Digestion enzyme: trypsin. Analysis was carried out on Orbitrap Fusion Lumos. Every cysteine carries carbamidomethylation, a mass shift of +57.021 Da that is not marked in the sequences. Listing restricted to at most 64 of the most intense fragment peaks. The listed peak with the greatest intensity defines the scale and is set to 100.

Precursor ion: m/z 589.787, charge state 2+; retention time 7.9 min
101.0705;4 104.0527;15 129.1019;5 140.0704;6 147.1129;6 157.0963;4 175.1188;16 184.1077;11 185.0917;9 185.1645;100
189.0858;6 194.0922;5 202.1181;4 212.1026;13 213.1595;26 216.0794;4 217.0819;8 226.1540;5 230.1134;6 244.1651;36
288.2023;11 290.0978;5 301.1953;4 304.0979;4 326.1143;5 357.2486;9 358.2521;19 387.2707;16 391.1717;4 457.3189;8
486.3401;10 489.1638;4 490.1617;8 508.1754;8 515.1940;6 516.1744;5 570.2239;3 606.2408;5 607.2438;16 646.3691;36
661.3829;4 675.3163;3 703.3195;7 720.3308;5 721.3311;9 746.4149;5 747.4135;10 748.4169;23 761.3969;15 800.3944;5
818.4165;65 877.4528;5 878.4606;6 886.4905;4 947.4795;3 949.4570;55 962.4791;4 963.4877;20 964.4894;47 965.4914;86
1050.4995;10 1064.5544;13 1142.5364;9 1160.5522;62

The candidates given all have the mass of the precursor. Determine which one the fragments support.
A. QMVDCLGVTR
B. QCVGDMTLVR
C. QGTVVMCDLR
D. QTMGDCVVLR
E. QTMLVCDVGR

The answer is D, QTMGDCVVLR.

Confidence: 99%
Marked peaks:
a1+ 101.0705
immonium M 104.0527
y1+ 175.1188
a2+ 202.1181
b2-H2O+ 212.1026
b2+ 230.1134
y2+ 288.2023
internal-MGD 304.0979
y3+ 387.2707
y4+ 486.3401
b5-H2O+ 515.1940
b5-NH3+ 516.1744
y5+ 646.3691
y6+ 761.3969
y7+ 818.4165
y8+ 949.4570
y9+ 1050.4995